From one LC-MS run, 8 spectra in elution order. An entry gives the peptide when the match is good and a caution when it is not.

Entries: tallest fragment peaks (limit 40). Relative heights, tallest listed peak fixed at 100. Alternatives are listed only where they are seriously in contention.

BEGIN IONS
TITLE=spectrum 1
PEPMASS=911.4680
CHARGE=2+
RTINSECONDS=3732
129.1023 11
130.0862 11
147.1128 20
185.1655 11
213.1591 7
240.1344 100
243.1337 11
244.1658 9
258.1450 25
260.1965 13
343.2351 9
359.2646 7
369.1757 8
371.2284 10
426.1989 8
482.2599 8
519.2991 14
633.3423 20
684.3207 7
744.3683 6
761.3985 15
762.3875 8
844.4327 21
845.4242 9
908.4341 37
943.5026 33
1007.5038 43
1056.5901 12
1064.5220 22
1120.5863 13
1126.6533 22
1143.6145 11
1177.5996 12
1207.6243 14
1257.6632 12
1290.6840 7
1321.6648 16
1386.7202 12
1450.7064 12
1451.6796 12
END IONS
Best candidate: GTVIENSIVM[+15.9949]QNC[+57.0215]VIK picked at isotope +1
ID confidence: 99%
Formula: C76H133N21O26S2; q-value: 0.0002
Assignments:
y1	147.11
y2	260.20
y3	359.26
y4	519.30
y5	633.34
y6	761.40
y7	908.43
y8	1007.50
y9	1120.59
y10	1207.62
y11	1321.66
y12	1450.71
b3	258.15
b4	371.23
y1-H2O	129.10
y1-NH3	130.09
y6-NH3	744.37
y7-CH4SO	844.43
y8-CH4SO	943.50
y9-CH4SO	1056.59
y10-CH4SO	1143.61
y11-CH4SO	1257.66
b3-H2O	240.13
b5-H2O	482.26
b7-NH3	684.32
a4	343.24
int(VI-CO)	185.17
int(VI)	213.16
int(IE)	243.13

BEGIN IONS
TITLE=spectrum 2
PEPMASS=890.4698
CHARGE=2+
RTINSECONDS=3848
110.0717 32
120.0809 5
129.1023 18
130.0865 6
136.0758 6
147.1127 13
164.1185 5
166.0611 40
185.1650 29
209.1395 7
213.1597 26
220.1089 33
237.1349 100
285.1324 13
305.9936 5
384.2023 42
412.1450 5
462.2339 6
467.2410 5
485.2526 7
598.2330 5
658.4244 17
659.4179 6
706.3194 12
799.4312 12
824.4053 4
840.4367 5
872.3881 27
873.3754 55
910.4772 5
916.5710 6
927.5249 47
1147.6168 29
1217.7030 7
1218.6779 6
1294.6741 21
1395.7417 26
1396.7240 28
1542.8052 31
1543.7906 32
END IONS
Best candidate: VHFTFGYPGDEIIRK picked at isotope +1
ID confidence: 99%
Formula: C84H123N21O22; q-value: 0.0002
Assignments:
y1	147.11
y5	658.42
y8	927.52
y10	1147.62
y11	1294.67
y12	1395.74
y13	1542.81
y14^2+	840.44
b2	237.13
b3	384.20
b4	485.25
y1-H2O	129.10
y1-NH3	130.09
b4-H2O	467.24
a2	209.14
int(HF)	285.13
Imm-H	110.07
Imm-F	120.08
Imm-Y	136.08

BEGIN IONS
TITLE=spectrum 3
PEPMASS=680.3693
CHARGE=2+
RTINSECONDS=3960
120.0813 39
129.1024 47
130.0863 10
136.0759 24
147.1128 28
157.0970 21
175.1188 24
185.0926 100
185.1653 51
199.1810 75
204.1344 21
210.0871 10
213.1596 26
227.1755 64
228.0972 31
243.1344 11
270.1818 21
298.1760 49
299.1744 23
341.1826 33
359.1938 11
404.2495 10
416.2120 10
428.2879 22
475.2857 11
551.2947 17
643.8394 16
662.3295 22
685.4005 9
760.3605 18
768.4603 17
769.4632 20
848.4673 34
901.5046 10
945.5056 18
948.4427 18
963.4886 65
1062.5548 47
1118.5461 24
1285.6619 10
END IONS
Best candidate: [+26.0157]-TGLVDYLRPDGK
ID confidence: 45%
Close rivals: [+26.0157]-TGIVDYLRPDGK, probability 45%; something else, probability 10%
Assignments, assuming the first:
y1	147.11
y2	204.13
y4	416.21
y6	685.40
y7	848.47
y8	963.49
y9	1062.55
b2	185.09
b3	298.18
y1-H2O	129.10
y1-NH3	130.09
a2	157.10
a3	270.18
Imm-Y	136.08

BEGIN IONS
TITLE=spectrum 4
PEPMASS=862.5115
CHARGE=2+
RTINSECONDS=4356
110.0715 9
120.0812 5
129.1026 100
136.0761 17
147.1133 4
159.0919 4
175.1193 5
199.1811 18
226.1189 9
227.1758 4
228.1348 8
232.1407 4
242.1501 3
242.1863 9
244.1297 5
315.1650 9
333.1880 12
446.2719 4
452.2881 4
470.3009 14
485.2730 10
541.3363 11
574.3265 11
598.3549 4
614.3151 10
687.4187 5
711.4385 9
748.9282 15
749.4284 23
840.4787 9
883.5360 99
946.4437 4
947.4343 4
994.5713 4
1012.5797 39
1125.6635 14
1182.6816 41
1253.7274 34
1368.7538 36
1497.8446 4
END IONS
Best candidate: LLKDAGLEPVIQITGR picked at isotope +1
ID confidence: 99%
Formula: C77H135N21O23; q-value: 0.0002
Assignments:
y1	175.12
y2	232.14
y3	333.19
y4	446.27
y5	574.33
y6	687.42
y8	883.54
y9	1012.58
y10	1125.66
y11	1182.68
y12	1253.73
y13	1368.75
y14^2+	748.93
b2	227.18
b4	470.30
b5	541.34
b6	598.35
b7	711.44
b8	840.48
y9-H2O	994.57
b4-H2O	452.29
a2	199.18
int(IQ)	242.15
int(LK)	242.19
int(KD)	244.13
int(KDA)	315.17
y14^2+ M+1	749.43

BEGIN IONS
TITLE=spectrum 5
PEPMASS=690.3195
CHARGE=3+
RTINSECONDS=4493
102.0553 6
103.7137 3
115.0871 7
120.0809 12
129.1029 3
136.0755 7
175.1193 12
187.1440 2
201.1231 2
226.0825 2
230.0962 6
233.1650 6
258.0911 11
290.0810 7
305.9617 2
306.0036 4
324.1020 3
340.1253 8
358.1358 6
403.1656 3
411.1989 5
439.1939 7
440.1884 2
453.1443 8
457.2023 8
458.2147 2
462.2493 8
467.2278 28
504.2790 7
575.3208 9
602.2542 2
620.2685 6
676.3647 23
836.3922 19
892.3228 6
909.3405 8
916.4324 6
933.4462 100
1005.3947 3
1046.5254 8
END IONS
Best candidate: ENNVYC[+57.0215]EILPC[+57.0215]TASIER picked at isotope +1
ID confidence: 99%
Formula: C86H138N24O31S2; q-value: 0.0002
Assignments:
y1	175.12
y4	504.28
y5	575.32
y6	676.36
y7	836.39
y8	933.45
y8^2+	467.23
y9	1046.53
b3	358.14
b4	457.20
b5	620.27
b7	909.34
b2-H2O	226.08
b3-H2O	340.13
b4-H2O	439.19
b5-H2O	602.25
b7-NH3	892.32
b8-NH3	1005.39
a1	102.06
int(SI)	201.12
int(PC[+57.0215]-CO)	230.10
int(PC[+57.0215])	258.09
int(C[+57.0215]E)	290.08
int(YC[+57.0215])	324.10
int(C[+57.0215]EI)	403.17
int(YC[+57.0215]E)	453.14
Imm-Y	136.08

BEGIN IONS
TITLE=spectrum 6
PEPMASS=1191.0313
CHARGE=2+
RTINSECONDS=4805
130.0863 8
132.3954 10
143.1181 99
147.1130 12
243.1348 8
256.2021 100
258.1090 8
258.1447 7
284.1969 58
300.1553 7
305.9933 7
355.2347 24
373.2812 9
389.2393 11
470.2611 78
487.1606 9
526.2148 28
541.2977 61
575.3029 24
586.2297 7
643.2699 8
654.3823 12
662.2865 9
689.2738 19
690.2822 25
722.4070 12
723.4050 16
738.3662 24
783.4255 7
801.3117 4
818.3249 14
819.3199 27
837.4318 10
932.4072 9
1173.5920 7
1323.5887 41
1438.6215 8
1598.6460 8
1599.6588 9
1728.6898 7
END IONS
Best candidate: [+57.0215]-ILADALEC[+57.0215]DPNC[+57.0215]DVYGELEK
ID confidence: 75%
Close rivals: something else, probability 25%
Assignments:
y1	147.11
y3	389.24
y5	575.30
y6	738.37
y7	837.43
y11	1323.59
y12	1438.62
y13	1598.65
b2	284.20
b3	355.23
b4	470.26
b5	541.30
b6	654.38
b7	783.43
y1-NH3	130.09
y2-H2O	258.14
a1	143.12
a2	256.20
int(LE)	243.13
int(ADA)	258.11
int(LAD)	300.16
int(C[+57.0215]DPN)	487.16
int(PNC[+57.0215]DV)	586.23
y13 M+1	1599.66

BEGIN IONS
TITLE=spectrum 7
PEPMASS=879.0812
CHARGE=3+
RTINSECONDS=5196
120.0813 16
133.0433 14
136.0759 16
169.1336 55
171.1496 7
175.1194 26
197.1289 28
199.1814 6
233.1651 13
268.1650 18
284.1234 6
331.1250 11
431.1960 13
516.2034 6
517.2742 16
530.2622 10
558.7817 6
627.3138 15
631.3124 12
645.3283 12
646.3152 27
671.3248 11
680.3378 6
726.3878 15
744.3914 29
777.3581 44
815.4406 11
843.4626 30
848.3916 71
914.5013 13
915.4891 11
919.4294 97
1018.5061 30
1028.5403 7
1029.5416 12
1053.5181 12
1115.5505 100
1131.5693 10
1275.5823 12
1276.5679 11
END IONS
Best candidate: VPEGFTIVANTNDC[+57.0215]PVAAMENVER picked at isotope +2
ID confidence: 65%
Close rivals: VPEGFTIVANTN[+0.9840]DC[+57.0215]PVAAMENVER picked at isotope +1, probability 25%; VPEGFTIVAN[+0.9840]TNDC[+57.0215]PVAAMENVER picked at isotope +1, probability 10%
Assignments, assuming the first:
y1	175.12
y4	517.27
y5	646.32
y6	777.36
y7	848.39
y8	919.43
y9	1018.51
y10	1115.55
y11	1275.58
b2	197.13
b5	530.26
b6	631.31
b7	744.39
b8	843.46
b9	914.50
b10	1028.54
b7-H2O	726.39
a2	169.13
int(PVA)	268.17
int(PEG)	284.12
int(TND)	331.13
int(PEGF)	431.20
int(PEGFTI)	645.33
Imm-F	120.08
Imm-C(cam)	133.04
b10 M+1	1029.54

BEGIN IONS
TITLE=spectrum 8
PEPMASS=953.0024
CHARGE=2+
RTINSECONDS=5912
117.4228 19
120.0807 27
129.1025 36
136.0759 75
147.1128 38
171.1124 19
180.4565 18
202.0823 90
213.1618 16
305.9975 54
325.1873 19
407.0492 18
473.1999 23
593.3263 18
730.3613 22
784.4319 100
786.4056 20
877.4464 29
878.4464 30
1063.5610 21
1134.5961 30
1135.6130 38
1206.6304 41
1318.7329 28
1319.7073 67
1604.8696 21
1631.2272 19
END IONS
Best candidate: SNVDGILAASVFHFGEIK picked at isotope +1
ID confidence: 90%
Formula: C87H134N22O26; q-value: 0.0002
Assignments:
y1	147.11
y5	593.33
y7	877.45
y9	1063.56
y10	1134.60
y12	1318.73
b2	202.08
b5	473.20
y1-H2O	129.10
Imm-F	120.08
y7 M+1	878.45

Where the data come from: Species: Clostridioides difficile 630. Conditions of this sample: strain: 630; material: spores; extract: total spore proteins, urea 8 M. Protease for the digest: trypsin. The measurements used Q Exactive HF as the mass spectrometer and HCD for fragmentation.